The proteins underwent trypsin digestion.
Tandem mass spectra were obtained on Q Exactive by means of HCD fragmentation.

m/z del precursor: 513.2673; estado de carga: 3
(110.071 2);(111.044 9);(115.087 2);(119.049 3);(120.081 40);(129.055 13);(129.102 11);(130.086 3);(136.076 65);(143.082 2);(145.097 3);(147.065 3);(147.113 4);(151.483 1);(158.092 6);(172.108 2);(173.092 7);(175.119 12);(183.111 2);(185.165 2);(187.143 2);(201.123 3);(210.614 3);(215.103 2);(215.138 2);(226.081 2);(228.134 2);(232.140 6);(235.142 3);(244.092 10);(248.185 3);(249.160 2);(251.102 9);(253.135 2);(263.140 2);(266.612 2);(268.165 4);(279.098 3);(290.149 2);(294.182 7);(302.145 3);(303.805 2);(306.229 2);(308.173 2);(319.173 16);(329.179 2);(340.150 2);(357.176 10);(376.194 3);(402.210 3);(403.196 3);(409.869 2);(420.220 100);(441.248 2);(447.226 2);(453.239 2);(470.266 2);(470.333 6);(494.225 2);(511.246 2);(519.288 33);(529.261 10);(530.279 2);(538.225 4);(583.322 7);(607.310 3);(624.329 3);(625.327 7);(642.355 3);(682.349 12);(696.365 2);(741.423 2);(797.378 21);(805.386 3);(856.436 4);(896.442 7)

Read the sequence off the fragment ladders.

Neutral mass 1536.780 Da (precursor m/z 513.2673, 3+).

For the y series, read from the C-terminus and start from water plus a proton (19.018):
y1 175.119: +156.101 = R
y2 232.140: +57.021 = G
y3 319.173: +87.033 = S
y4 420.220: +101.047 = T
y5 519.288: +99.068 = V
y6 682.349: +163.061 = Y
y7 797.378: +115.029 = D
y8 896.442: +99.064 = V
The gap from the last y ion to the whole peptide (MH+) is 641.35, which corresponds to an unresolved gap

b-ion series, N-terminus onward, starting at 1.007 (a proton):
b2 173.092: +172.085 = possibly A + T (order not shown)
b? 529.261: +356.169 = an unresolved gap
b? 856.436: +327.175 = an unresolved gap

Across the two ladders, b 529.261 to the complement of y 896.442: 113.09 = L/I

Sequence with mass gaps: [172.085][356.169]LVDYVTSGR. Read L as L or I.

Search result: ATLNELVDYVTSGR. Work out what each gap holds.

The gap of 172.085 is AT, calculated 172.085.
The gap of 356.169 is LNE, calculated 356.170.
Its calculated mass is 1536.778 Da, and the precursor gives 1536.780.

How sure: 0.99
Assigned peaks:
m/z 420.220: y4
m/z 136.076: imm(Y)
m/z 519.288: y5
m/z 797.378: y7
m/z 319.173: y3
m/z 682.349: y6
m/z 175.119: y1
m/z 357.176: LNE internal
m/z 244.092: NE internal
m/z 529.261: b5
m/z 251.102: DY-CO internal
m/z 173.092: b2
m/z 896.442: y8
m/z 232.140: y2
m/z 158.092: y1-NH3
m/z 856.436: b8
m/z 268.165: b3-H2O
m/z 624.329: b6-H2O
m/z 235.142: YV-CO internal
m/z 302.145: y3-NH3
m/z 403.196: y4-NH3
m/z 201.123: VT internal
m/z 402.210: y4-H2O
m/z 210.614: y4^2
m/z 145.097: a2
m/z 279.098: DY internal
m/z 215.138: TL internal
m/z 215.103: VD internal
m/z 226.081: NE-H2O internal
m/z 228.134: LN internal
m/z 263.140: YV internal
m/z 511.246: b5-H2O
m/z 183.111: VT-H2O internal
m/z 187.143: TL-CO internal
m/z 329.179: TLN internal